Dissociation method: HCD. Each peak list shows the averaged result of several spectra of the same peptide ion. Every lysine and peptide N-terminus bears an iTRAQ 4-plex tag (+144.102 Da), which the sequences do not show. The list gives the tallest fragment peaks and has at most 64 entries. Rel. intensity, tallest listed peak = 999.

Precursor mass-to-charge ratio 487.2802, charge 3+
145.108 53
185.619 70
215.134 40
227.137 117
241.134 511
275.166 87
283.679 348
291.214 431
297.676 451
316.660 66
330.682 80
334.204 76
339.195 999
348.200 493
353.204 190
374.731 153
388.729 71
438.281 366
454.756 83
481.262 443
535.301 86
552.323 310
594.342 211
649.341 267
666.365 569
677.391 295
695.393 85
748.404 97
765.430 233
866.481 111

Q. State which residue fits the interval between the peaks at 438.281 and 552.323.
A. Observed 114.042, residue mass 114.043, matched to asparagine (N).

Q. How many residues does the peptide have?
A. 10 residues long.

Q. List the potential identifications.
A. {"AHQLTVNNFK": 0.99}

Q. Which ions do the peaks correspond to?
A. [(291.21, "y1"), (438.28, "y2"), (552.32, "y3"), (666.37, "y4"), (765.43, "y5"), (866.48, "y6"), (353.20, "b2"), (481.26, "b3"), (241.13, "b3^2"), (594.34, "b4"), (297.68, "b4^2"), (695.39, "b5"), (348.20, "b5^2"), (454.76, "b7^2"), (535.30, "y3-17"), (649.34, "y4-17"), (748.40, "y5-17"), (339.20, "b5-18^2"), (388.73, "b6-18^2"), (215.13, "internal LT"), (145.11, "whole tag")]

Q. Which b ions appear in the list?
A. b2, b3, b4, b5 and b7.

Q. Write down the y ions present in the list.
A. y1, y2, y3, y4, y5 and y6.